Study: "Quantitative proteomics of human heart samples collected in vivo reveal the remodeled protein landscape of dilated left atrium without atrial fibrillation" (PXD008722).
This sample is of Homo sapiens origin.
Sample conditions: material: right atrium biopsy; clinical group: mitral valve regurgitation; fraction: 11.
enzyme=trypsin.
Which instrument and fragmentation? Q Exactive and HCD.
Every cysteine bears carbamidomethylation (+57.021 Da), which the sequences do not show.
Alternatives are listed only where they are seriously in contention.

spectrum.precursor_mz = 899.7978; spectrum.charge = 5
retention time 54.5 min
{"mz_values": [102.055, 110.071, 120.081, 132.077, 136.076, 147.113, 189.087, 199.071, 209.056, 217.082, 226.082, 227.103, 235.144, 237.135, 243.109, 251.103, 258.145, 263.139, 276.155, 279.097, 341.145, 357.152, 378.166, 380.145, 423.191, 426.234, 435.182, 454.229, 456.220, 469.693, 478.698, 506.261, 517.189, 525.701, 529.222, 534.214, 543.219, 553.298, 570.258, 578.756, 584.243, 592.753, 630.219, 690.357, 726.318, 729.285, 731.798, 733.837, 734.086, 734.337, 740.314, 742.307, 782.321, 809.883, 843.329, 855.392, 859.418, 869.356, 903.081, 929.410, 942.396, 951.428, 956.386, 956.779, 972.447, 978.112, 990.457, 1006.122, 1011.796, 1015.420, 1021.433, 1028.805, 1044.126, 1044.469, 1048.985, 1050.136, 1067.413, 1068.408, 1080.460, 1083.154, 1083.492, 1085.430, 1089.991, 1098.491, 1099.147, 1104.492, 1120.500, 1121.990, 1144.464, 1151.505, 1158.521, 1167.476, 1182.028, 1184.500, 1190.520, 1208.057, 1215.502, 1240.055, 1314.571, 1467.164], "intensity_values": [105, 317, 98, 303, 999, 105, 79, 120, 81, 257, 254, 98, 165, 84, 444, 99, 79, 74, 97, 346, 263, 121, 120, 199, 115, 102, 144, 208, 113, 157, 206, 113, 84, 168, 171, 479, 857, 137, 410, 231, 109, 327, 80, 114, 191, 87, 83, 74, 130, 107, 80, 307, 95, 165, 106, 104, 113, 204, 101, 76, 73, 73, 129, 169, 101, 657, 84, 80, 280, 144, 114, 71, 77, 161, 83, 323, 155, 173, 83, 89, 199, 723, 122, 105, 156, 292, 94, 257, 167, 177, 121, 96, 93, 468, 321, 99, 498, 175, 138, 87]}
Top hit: NQNVHM(+15.99)ESEVYDTPENIVHGSGSQLFDHVAECLGDFM(+15.99)EK (prob. 0.99)
Bonds covered: 25 of 38
Protein match: Hexokinase-1 (HK1, P19367)
Residues: 102-140
Organism: Homo sapiens
Precursor neutral mass: 4493.953 Da
Stretches of unproven order: N1-Q2, H5-M6, P14-I17, G20-D27, G34-D35
Labelled peaks: 147.113 y1 +K | 276.155 y2 +E | 423.191 y3 +M(+15.99) | 570.258 y4 +F | 742.307 y6 +GD | 855.392 y7 +L | 1015.420 y8 +C | 1144.464 y9 +E | 1215.502 y10 +A | 1314.571 y11 +V | 726.318 y12 2+ +H | 1121.990 y20 2+ | 1190.520 y21 2+ +H | 1240.055 y22 2+ +V | 978.112 y26 3+ | 1011.796 y27 3+ +T | 1050.136 y28 3+ +D | 1104.492 y29 3+ +Y | 243.109 b2 +NQ | 357.152 b3 +N | 456.220 b4 +V | 740.314 b6 +HM(+15.99) | 869.356 b7 +E | 435.182 b7 2+ | 956.386 b8 +S | 478.698 b8 2+ | 1085.430 b9 +E | 543.219 b9 2+ | 1184.500 b10 +V | 592.753 b10 2+ | 731.798 b12 2+ +YD | 782.321 b13 2+ +T | 258.145 y2-H2O | 506.261 y4-CH4SO | 951.428 y8-CH4SO | 1080.460 y9-CH4SO | 1151.505 y10-CH4SO | 1089.991 y20-CH4SO 2+ | 1158.521 y21-CH4SO 2+ | 1208.057 y22-CH4SO 2+ | 226.082 b2-NH3 | 469.693 b8-H2O 2+ | 1021.433 b9-CH4SO | 1067.413 b9-H2O | 1068.408 b9-NH3 | 534.214 b9-H2O 2+ | 1120.500 b10-CH4SO | 1167.476 b10-NH3 | 584.243 b10-NH3 2+ | 189.087 ES-CO internal | 199.071 ES-H2O internal | 217.082 ES internal | 227.103 PE internal | 235.144 VY-CO internal | 237.135 VH internal | 251.103 YD-CO internal | 263.139 VY internal | 279.097 YD internal | 341.145 PEN internal | 378.166 VYD internal | 380.145 YDT internal | 454.229 PENI internal | 553.298 PENIV internal | 690.357 PENIVH internal | 102.055 Imm-E | 110.071 Imm-H | 120.081 Imm-F | 136.076 Imm-Y